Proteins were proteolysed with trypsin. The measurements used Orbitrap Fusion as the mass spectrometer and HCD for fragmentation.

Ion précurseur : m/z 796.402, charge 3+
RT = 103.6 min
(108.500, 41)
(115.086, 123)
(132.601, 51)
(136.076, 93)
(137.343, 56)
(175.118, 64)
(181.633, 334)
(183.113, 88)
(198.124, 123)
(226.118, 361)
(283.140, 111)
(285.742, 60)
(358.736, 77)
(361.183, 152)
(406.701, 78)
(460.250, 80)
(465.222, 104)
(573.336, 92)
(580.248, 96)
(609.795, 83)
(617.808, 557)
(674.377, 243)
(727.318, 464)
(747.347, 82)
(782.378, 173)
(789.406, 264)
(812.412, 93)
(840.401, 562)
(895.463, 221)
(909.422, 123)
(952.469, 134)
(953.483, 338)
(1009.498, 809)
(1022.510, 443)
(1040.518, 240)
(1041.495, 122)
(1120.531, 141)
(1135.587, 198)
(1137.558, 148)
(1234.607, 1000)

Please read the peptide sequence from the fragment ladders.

Neutral precursor mass: 2386.184 Da, from m/z 796.402 at charge 3+.

From a start of water plus a proton (19.018), the y ions read from the C-terminal end:
y1 175.118: +156.100 = R
y? 361.183: +186.065 = a gap consistent with W, or A + D, or E + G
y? 460.250: +99.067 = V
y? 573.336: +113.086 = L/I
y? 674.377: +101.041 = T
y? 789.406: +115.029 = D
y? 952.469: +163.063 = Y
y? 1009.498: +57.029 = G
y? 1137.558: +128.060 = Q
y? 1234.607: +97.049 = P
Delta (MH+ - last y): 1152.58 = a stretch that the mass alone does not identify

b series, read from the N-terminus, beginning at a proton (1.007):
b? 465.222: +464.215 = a stretch that the mass alone does not identify
b? 580.248: +115.026 = D
b? 727.318: +147.070 = F
b? 840.401: +113.083 = L/I
b? 953.483: +113.082 = L/I
b? 1040.518: +87.035 = S

Between the cleavages of b 1040.518 and y 1234.607, by the precursor mass: 113.07 = L/I

These steps get as far as [gap 464.215]DFLLSLPQGYDTLV[gap 186.065]R, leaving the gaps open. Mass does not tell L from I, so L stands for either.

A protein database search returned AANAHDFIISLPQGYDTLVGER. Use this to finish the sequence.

- AANAH: calculated 464.213, observed 464.215
- GE: calculated 186.064, observed 186.065
Total: 2386.192 Da calculated, 2386.184 Da from the precursor.

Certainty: 99%
Assigned peaks: a2 (115.086) | imm(Y) (136.076) | y1 (175.118) | internal PQ-CO (198.124) | internal PQ (226.118) | internal PQG (283.140) | y3 (361.183) | y4 (460.250) | b5 (465.222) | y5 (573.336) | b6 (580.248) | y11^2+ (617.808) | y6 (674.377) | b7 (727.318) | y7 (789.406) | b8 (840.401) | y8 (952.469) | b9 (953.483) | y9 (1009.498) | b10-H2O (1022.510) | b10 (1040.518) | y10-NH3 (1120.531) | b11-H2O (1135.587) | y10 (1137.558) | y11 (1234.607)